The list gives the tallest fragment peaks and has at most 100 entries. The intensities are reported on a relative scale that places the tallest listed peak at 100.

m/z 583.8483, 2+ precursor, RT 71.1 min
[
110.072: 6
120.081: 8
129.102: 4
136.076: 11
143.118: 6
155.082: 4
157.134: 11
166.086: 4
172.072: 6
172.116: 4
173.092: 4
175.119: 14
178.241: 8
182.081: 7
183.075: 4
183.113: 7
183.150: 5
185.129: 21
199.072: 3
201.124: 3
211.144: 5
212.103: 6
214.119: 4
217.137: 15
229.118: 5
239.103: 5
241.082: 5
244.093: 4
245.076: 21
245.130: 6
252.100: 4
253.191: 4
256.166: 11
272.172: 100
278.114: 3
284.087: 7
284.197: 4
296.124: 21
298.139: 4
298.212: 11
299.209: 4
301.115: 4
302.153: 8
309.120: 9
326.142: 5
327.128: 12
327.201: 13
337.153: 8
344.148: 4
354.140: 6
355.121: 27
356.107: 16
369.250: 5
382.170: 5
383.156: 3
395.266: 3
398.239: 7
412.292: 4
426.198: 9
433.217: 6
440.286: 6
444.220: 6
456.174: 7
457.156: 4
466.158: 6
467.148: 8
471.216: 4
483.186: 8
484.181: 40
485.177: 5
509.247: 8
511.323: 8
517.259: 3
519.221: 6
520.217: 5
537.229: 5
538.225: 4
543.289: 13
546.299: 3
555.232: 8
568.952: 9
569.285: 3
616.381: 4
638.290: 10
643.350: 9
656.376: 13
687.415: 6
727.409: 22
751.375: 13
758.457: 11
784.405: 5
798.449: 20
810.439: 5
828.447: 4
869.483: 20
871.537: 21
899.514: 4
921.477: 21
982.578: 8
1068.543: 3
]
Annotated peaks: 175.119 is y1 | 272.172 is y2 | 444.220 is y4 | 543.289 is y5 | 656.376 is y6 | 727.409 is y7 | 798.449 is y8 | 869.483 is y9 | 185.129 is b2 | 298.212 is b3 | 369.250 is b4 | 440.286 is b5 | 511.323 is b6 | 157.134 is a2 | 412.292 is a5 | 214.119 is internal-AAA | 256.166 is internal-ALA | 284.197 is internal-ALV | 327.201 is internal-ALAA
Suggested sequence: LALAAALVGDPR, 99%
Modified residues: none
Chemical formula: C52H91N15O15
Error: +0.1 ppm
Cleavages seen: 9 of 11
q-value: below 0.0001
Neutral mass: 1165.682 Da
Likely interfering peptide: MLGLLEGGGYR, charge 2, m/z 583.31; its peaks: 245.130 is b2 | 302.153 is b3 | 509.247 is y5 | 638.290 is y6 | 751.375 is y7 | 921.477 is y9

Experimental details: The specimen is from Moorella thermoacetica ATCC 39073. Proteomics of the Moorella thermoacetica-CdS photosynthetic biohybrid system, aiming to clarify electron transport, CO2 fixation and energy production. Experimental condition: strain: ATCC 39073. enzyme=trypsin. Fragmentation by HCD; spectra measured on Orbitrap Fusion Lumos.